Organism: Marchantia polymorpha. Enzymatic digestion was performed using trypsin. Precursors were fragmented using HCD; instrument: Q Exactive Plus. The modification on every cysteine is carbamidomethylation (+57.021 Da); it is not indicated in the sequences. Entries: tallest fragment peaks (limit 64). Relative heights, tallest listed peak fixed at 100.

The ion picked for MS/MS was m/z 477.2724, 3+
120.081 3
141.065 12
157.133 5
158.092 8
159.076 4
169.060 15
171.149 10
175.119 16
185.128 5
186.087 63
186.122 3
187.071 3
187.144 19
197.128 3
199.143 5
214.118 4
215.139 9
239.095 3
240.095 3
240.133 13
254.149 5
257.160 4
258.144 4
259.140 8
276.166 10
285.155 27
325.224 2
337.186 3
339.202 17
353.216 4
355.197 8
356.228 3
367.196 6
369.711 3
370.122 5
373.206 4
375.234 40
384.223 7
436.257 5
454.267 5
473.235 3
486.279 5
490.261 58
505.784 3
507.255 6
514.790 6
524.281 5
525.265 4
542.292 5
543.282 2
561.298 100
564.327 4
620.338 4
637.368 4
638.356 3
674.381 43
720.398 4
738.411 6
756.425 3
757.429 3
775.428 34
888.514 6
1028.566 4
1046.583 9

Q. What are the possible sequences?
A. ANVVGTLTLADVTR 99%

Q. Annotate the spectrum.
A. y5 at 561.298; b2 at 186.087; y4 at 490.261; y6 at 674.381; y3 at 375.234; y7 at 775.428; b3 at 285.155; int TL-CO at 187.144; y1 at 175.119; b2-NH3 at 169.060; int VGT-H2O at 240.133; int GT-H2O at 141.065; y2 at 276.166; int VV-CO at 171.149; y10 at 1046.583; int TL at 215.139; a2 at 158.092; y2-NH3 at 259.140; b4 at 384.223; y10-H2O++ at 514.790; b8-H2O at 738.411; y8 at 888.514; b4-NH3 at 367.196; b6-H2O at 524.281; int LA-CO at 157.133; b6 at 542.292; int LA at 185.128; y9-H2O++ at 486.279; int VV at 199.143; int GT at 159.076; int NV at 214.118; int VGT at 258.144; int GTLT at 373.206; y10-H2O at 1028.566; b7-H2O at 637.368; b6-NH3 at 525.265; a3 at 257.160; y11-H2O++ at 564.327; int NV-CO at 186.122; b7-NH3 at 638.356; int AD at 187.071; y4-NH3 at 473.235; a4 at 356.228; int TL-H2O at 197.128; b8 at 756.425; y5-H2O at 543.282